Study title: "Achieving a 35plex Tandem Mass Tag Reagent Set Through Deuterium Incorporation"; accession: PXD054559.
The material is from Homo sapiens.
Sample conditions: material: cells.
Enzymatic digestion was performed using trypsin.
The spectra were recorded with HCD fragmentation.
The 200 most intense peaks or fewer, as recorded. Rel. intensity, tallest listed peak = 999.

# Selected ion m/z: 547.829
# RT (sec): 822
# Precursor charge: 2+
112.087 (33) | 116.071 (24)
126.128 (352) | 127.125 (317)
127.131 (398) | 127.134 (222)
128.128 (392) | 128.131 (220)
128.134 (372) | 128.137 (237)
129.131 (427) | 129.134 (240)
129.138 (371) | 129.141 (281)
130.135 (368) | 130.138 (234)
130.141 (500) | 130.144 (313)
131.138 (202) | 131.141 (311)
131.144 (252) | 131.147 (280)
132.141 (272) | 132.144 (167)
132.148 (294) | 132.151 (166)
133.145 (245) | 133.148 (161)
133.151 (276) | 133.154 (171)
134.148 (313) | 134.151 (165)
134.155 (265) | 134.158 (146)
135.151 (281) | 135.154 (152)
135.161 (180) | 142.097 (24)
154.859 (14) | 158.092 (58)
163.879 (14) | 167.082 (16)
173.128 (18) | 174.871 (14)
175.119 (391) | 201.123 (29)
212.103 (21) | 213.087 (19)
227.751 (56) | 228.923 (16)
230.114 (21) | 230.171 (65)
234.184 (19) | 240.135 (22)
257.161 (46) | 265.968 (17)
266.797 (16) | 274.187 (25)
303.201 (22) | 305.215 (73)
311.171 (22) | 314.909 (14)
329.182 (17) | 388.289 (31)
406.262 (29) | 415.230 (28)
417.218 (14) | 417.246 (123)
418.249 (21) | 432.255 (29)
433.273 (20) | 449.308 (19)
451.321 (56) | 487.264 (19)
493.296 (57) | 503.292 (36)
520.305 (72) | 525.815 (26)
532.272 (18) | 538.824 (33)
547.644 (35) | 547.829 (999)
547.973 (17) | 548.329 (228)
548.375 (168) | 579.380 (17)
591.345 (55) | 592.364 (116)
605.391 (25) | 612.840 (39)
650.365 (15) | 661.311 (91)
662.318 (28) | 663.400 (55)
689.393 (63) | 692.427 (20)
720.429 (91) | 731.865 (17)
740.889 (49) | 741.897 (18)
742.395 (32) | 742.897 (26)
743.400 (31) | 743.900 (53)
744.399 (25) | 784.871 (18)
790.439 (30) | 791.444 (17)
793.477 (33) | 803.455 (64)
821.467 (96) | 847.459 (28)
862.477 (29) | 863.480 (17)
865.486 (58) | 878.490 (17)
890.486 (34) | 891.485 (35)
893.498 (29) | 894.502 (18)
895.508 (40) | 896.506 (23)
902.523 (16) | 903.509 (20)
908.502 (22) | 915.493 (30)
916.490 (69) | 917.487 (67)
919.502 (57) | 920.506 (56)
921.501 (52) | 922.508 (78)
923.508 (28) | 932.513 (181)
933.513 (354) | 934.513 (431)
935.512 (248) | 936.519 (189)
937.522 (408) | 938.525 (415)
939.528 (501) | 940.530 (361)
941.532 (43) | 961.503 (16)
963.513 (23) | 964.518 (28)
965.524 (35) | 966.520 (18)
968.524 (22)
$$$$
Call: [TMTpro]-TSVAGTVR (confidence 99%)
Modifications: a TMTpro tag on the N-terminus
Matched intensity: 67%
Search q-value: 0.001
Organism: Homo sapiens
Precursor neutral mass: 1093.643 Da
Peak identities: 112.09 = immonium R-NH3; 126.13 = reporter; 127.13 = reporter; 127.13 = reporter; 127.13 = reporter; 128.13 = reporter; 128.13 = reporter; 128.13 = reporter; 128.14 = reporter; 129.13 = reporter; 129.13 = reporter; 129.14 = reporter; 129.14 = reporter; 130.14 = reporter; 130.14 = reporter; 130.14 = reporter; 130.14 = reporter; 131.14 = reporter; 131.14 = reporter; 131.14 = reporter; 131.15 = reporter; 132.14 = reporter; 132.14 = reporter; 132.15 = reporter; 132.15 = reporter; 133.15 = reporter; 133.15 = reporter; 133.15 = reporter; 133.15 = reporter; 134.15 = reporter; 134.15 = reporter; 134.16 = reporter; 134.16 = reporter; 135.15 = reporter; 135.15 = reporter; 135.16 = reporter; 158.09 = y_1-NH3; 175.12 = y_1; 212.10 = internal AGT-H2O; 230.11 = internal AGT; 257.16 = y_2-NH3; 274.19 = y_2; 305.22 = cleaved tag; 329.18 = internal VAGT; 406.26 = b_1; 415.23 = y_4-NH3; 432.26 = y_4; 493.30 = b_2; 503.29 = y_5; 538.82 = precursor-H2O(2+); 547.83 = precursor(2+); 548.33 = precursor(2+) isotope; 592.36 = b_3; 663.40 = b_4; 689.39 = y_7; 793.48 = a_6; 803.46 = b_6-H2O; 821.47 = b_6; 902.52 = b_7-H2O